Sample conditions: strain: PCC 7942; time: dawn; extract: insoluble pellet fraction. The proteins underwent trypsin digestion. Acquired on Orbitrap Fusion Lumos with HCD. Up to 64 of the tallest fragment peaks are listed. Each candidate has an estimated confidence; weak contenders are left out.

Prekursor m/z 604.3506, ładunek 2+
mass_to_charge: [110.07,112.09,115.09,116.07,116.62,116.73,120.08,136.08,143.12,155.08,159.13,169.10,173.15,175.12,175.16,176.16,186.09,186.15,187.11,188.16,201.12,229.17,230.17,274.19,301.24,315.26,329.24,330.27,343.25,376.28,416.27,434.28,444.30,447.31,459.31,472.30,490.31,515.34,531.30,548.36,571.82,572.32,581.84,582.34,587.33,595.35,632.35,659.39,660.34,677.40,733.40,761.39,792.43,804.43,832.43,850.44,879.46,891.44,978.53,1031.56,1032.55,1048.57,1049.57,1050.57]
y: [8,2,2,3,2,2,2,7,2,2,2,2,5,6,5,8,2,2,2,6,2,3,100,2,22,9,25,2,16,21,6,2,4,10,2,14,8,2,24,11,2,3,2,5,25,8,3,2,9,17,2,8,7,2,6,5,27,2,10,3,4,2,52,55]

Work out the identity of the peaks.
y1 +K(tmt) (376.28); y2 +A (447.31); y3 +T (548.36); y4 +E (677.40); y5 +D (792.43); y6 +S (879.46); b1 +(tmt)-V (329.24); b2 +S (416.27); b3 +D (531.30); b4 +E (660.34); b5 +T (761.39); b6 +A (832.43); y4-H2O (659.39); a1 (301.24); a4 (632.35); a5 (733.40); a6 (804.43); precursor-H2O++ (595.35); intact tag (230.17)

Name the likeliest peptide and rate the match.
{"(tmt)-VSDETAK(tmt)": "very strong"}

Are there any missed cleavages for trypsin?
It has none.

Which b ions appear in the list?
b1, b2, b3, b4, b5 and b6.

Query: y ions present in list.
y1, y2, y3, y4, y5 and y6.

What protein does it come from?
ATP-dependent zinc metalloprotease FtsH (ftsH, Q31NM5), residues 556 to 562; number of other genes with the same peptide: 1.